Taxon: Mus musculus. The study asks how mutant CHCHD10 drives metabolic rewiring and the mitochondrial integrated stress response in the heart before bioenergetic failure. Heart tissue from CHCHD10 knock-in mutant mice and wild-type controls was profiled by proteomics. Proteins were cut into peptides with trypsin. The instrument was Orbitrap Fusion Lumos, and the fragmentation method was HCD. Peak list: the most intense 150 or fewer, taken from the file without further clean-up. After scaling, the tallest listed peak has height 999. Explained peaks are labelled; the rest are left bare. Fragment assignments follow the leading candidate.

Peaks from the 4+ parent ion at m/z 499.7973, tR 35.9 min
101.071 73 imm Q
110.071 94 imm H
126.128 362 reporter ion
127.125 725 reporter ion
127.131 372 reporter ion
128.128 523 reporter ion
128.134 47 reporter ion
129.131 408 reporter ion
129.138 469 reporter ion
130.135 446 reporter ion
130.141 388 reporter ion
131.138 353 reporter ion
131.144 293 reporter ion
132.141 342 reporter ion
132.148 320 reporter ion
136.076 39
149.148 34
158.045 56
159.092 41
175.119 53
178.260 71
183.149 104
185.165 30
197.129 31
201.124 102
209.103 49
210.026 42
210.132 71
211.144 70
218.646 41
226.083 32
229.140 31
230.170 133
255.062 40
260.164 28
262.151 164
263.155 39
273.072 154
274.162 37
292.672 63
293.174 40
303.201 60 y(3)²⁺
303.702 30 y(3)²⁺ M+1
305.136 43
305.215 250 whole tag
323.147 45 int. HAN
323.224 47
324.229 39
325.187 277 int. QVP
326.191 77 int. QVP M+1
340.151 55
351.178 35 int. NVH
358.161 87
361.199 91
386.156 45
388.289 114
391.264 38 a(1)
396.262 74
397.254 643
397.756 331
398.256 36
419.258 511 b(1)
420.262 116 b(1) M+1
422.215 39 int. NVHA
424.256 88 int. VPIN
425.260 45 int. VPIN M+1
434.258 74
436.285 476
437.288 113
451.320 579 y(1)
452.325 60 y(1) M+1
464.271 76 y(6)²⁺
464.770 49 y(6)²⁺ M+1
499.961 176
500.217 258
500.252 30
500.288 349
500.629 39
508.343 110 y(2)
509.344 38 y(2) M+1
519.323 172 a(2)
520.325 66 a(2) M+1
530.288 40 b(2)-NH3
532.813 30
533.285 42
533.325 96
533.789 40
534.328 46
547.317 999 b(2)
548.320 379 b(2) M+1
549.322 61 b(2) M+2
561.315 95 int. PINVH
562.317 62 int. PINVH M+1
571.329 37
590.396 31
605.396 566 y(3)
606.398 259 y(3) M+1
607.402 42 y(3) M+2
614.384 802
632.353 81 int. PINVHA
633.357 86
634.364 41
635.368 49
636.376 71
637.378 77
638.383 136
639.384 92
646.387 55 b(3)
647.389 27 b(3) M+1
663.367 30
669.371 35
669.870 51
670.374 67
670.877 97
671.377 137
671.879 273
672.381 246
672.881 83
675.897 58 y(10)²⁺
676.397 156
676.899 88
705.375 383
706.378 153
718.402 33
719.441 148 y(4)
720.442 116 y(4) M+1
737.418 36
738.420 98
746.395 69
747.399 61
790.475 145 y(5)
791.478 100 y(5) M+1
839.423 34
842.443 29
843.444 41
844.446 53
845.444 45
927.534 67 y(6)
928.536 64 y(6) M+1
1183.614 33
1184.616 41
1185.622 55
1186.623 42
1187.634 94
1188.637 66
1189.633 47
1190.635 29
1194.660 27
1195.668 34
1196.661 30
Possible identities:
- [TMTpro]-NQVPINVHANPGK[TMTpro]: 99%
Elemental formula: C76[13C]14H148N22[15N]4O24 | Calculated monoisotopic mass: 1995.1511 Da | Share of listed intensity explained: 55% | Bond coverage: 9 of 12 | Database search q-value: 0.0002